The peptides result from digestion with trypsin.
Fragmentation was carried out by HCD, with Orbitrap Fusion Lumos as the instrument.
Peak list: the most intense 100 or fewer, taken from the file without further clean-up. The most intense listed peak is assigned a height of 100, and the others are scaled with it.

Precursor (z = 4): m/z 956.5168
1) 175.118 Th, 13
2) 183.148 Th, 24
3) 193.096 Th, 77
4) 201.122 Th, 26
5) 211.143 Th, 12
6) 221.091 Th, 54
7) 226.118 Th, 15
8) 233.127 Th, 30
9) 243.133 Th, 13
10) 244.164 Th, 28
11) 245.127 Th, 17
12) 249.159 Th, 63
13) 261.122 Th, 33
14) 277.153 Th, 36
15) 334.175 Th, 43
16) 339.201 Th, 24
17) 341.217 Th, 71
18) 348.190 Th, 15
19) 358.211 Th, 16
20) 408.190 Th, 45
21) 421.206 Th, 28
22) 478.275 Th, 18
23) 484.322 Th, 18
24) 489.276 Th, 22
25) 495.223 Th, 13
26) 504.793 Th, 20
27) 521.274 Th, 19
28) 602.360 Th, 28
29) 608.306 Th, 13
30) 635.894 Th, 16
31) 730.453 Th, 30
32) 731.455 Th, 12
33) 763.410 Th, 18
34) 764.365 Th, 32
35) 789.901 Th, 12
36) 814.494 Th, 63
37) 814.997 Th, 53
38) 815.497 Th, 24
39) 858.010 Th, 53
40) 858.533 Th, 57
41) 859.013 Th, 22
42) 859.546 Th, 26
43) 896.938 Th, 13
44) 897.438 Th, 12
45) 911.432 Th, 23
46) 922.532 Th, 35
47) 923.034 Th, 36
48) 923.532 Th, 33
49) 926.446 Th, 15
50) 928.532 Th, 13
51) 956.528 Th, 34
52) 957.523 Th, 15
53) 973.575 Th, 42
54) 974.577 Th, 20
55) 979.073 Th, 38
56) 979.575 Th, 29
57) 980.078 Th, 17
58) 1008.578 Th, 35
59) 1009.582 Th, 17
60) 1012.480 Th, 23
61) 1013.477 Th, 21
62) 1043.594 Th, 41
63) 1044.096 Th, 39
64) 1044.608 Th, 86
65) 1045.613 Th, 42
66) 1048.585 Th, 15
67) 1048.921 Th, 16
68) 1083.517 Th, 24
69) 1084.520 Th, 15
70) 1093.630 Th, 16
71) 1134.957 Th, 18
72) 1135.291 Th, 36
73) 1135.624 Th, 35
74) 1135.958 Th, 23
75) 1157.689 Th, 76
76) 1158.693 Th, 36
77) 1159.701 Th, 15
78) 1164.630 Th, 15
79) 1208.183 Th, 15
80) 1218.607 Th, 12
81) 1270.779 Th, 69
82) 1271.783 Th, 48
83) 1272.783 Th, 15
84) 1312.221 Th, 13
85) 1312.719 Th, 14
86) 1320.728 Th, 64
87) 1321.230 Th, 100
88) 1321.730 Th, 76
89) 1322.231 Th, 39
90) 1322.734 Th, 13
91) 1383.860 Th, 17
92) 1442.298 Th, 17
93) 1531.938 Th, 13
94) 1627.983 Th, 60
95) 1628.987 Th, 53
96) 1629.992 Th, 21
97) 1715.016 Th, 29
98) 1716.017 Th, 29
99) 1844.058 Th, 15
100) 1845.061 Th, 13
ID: GYLSPYFINKPETGAVELESPFILLADKKISNIR [0.99]
Modifications: none; Molecular formula: C178H280N42O51; Backbone bonds with an ion: 18 of 33; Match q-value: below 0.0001
Matched peaks: y_1 (175.118), a_2 (193.096), int(LS) (201.122), b_2 (221.091), int(PY-28) (233.127), int(EL) (243.133), int(PF) (245.127), int(YL-28) (249.159), int(PY) (261.122), int(YL) (277.153), b_3 (334.175), int(PFI) (358.211), int(PYF) (408.190), b_4 (421.206), y_4 (489.276), int(SPYF) (495.223), int(PYFI) (521.274), y_5 (602.360), y_11^2+ (635.894), y_6 (730.453), y_6 iso1 (731.455), int(PYFINK) (763.410), y_14^2+ (814.494), y_14^2+ iso1 (814.997), y_14^2+ iso2 (815.497), y_15^2+ (858.010), y_16^2+ (922.532), y_16^2+ iso1 (923.034), y_16^2+ iso2 (923.532), y_8 (973.575), y_8 iso1 (974.577), y_17^2+ (979.073), y_17^2+ iso1 (979.575), y_17^2+ iso2 (980.078), y_18^2+ (1043.594), y_18^2+ iso1 (1044.096), y_9 (1044.608), y_9 iso1 (1045.613), y_30^3+ (1134.957), y_30^3+ iso1 (1135.291), y_30^3+ iso2 (1135.624), y_30^3+ iso3 (1135.958), y_10 (1157.689), y_10 iso1 (1158.693), y_10 iso2 (1159.701), y_11 (1270.779), y_11 iso1 (1271.783), y_11 iso2 (1272.783), y_24^2+ (1320.728), y_24^2+ iso1 (1321.230), y_24^2+ iso2 (1321.730), y_24^2+ iso3 (1322.231), y_12 (1383.860), y_14 (1627.983), y_14 iso1 (1628.987), y_14 iso2 (1629.992), y_15 (1715.016), y_15 iso1 (1716.017), y_16 (1844.058), y_16 iso1 (1845.061)